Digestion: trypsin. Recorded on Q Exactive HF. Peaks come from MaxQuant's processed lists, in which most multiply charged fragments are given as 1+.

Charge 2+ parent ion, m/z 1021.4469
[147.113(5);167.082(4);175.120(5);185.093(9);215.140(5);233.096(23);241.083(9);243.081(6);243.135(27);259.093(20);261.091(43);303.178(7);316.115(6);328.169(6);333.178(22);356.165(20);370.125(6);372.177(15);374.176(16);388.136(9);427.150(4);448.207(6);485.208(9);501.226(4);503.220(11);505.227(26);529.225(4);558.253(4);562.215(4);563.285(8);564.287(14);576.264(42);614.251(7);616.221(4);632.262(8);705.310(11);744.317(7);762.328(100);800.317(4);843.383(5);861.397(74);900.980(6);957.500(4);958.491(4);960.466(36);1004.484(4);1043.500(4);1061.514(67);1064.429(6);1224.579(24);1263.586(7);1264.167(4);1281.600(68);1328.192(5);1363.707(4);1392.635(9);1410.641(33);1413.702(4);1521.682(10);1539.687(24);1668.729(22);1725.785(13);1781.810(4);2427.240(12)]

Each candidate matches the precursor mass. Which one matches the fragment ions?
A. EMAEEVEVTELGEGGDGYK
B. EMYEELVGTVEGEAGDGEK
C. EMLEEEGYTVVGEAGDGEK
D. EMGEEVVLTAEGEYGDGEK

C
The matched b and y ions number 5 for A, 9 for B, 20 for C and 6 for D.

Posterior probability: 99%
Peak assignments:
762.328	y8
861.397	y9
1281.600	y13
1061.514	y11
261.091	b2
576.264	y6
960.466	y10
1410.641	y14
243.135	internal LE
505.227	y5
1539.687	y15
1224.579	y12
233.096	a2
333.178	y3
1668.729	y16
356.165	b3-H2O
259.093	internal EE
374.176	b3
372.177	internal LEE
705.310	y7
503.220	b4
1521.682	y15-H2O
388.136	internal EEE
1392.635	y14-H2O
241.083	internal EE-H2O
485.208	b4-H2O
632.262	b5
744.317	y8-H2O
1263.586	y13-H2O
614.251	b5-H2O
448.207	y4
370.125	internal EEE-H2O
316.115	internal EEG
1064.429	b9-H2O
243.081	b2-H2O
843.383	y9-H2O
215.140	internal LE-CO
147.113	y1
1043.500	y11-H2O
1781.810	y17
800.317	b7-H2O
558.253	y6-H2O